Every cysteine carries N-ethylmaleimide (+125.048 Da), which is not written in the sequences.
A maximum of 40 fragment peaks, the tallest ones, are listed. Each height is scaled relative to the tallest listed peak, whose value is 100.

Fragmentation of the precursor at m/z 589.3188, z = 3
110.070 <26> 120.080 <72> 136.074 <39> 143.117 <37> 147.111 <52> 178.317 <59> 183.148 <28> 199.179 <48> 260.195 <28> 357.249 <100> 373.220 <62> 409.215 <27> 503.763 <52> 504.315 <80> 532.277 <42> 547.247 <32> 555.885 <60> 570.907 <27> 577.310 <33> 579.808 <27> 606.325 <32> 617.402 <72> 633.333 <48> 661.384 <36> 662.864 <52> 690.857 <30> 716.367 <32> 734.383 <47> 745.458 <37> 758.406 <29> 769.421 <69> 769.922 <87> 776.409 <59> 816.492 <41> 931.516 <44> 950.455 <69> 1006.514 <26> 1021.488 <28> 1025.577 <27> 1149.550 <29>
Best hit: VREFTTTDAQLFPIK
Certainty: confident
Competing matches: none
Elemental formula: C81H128N20O24 | Monoisotopic mass: 1764.9410 Da | Mass error: -3.7 ppm | Backbone bonds with an ion: 10 of 14 | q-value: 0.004 | Neutral mass: 1764.935 Da | Order not shown by the fragments: V1-T5
Assigned peaks: 147.11 = y1; 260.20 = y2; 357.25 = y3; 504.32 = y4; 617.40 = y5; 745.46 = y6; 816.49 = y7; 931.52 = y8; 633.33 = b5; 734.38 = b6; 950.46 = b8; 1021.49 = b9; 1149.55 = b10; 120.08 = b2-17^2+; 716.37 = b6-18; 409.22 = b7-18^2+

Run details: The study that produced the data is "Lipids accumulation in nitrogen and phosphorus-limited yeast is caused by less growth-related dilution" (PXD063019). The study's record names Yarrowia lipolytica and Rhodotorula toruloides. Sample details: strain: IFO0880; material: cells; method: label-free data-dependent acquisition, Orbitrap Fusion Lumos. The peptides result from digestion with trypsin. Fragmentation technique: HCD.